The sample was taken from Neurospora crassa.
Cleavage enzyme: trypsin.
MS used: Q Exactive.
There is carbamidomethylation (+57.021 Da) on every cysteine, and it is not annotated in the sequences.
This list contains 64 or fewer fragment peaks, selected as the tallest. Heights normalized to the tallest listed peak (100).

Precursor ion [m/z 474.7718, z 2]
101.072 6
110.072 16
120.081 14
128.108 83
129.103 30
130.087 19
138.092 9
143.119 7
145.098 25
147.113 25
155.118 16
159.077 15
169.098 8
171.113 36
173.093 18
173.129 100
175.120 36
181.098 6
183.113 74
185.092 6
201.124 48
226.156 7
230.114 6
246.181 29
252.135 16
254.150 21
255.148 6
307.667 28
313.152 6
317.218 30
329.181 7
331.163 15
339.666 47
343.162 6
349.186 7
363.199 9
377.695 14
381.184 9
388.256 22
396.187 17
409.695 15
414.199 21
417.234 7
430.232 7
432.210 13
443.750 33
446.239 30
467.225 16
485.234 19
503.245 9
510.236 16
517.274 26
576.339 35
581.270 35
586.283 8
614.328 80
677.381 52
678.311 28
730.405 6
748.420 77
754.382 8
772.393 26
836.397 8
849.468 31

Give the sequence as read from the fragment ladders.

With a charge of 2+, the precursor at m/z 474.7718 amounts to 947.529 Da as a neutral molecule.

y series from the C-terminal end, starting value H2O + H+ (19.018):
y1 147.113: +128.095 = K
y2 246.181: +99.068 = V
y3 317.218: +71.037 = A
y4 388.256: +71.038 = A
y6 576.339: +188.083 = a gap consistent with S + T
y7 677.381: +101.042 = T
y8 748.420: +71.039 = A
y9 849.468: +101.048 = T
End of the y ladder to MH+: 99.07 = V

Result: VTAT[188.083]AAVK, incomplete where a mass is shown.

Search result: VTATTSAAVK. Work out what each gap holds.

188.083 = TS (calculated 188.080)
The peptide's calculated mass is 947.529 Da.

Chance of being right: 0.99
Assigned peaks: a2 = 173.129, y8 = 748.420, b2-H2O = 183.113, y7 = 677.381, b2 = 201.124, y6 = 576.339, y9 = 849.468, y3 = 317.218, y1-H2O = 129.103, y2 = 246.181, y1 = 147.113, y4 = 388.256, b3-H2O = 254.150, y1-NH3 = 130.087, internal TSAA = 331.163, internal SAAV = 329.181, internal SAA = 230.114, y8-H2O = 730.405